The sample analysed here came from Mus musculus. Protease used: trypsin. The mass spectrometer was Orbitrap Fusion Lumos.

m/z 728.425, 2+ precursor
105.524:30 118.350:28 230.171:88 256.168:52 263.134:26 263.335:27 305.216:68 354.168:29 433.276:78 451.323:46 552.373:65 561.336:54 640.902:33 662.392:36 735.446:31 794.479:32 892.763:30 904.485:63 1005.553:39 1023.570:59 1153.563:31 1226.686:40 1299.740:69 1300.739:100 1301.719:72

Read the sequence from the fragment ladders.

Neutral mass 1454.835 Da (precursor m/z 728.425, 2+).

With water plus a proton (19.018) as the starting point, the y ladder from the C-terminus reads:
y1 451.323: +432.305 = K(+304.21)
y2 552.373: +101.050 = T
y4 794.479: +242.106 = tentatively N + Q, order unknown
y6 1023.570: +229.091 = tentatively Q + T, order unknown
What is left from the last y ion to MH+: 432.27 = Q with the terminal +304.21

For the b series, read from the N-terminus and start from a proton (1.007):
b1 433.276: +432.269 = Q with the terminal +304.21
b2 561.336: +128.060 = Q
b3 662.392: +101.056 = T
b5 904.485: +242.093 = tentatively N + Q, order unknown
Between the last b ion and the whole peptide (MH+ - H2O): 533.35 = tentatively K(+304.21) + T, order unknown

Result: (tmtpro)-QQT[gap 242.093]TK(tmtpro), incomplete where a mass is shown.

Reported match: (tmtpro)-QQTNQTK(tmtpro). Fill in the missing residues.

NQ accounts for the 242.093 gap (calc. 242.102).
The whole peptide comes to 1454.834 Da, against 1454.835 measured.

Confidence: 98%
Annotation:
mz,ion
305.216,intact tag
433.276,b1
451.323,y1
552.373,y2
561.336,b2
662.392,b3
794.479,y4
904.485,b5
1023.570,y6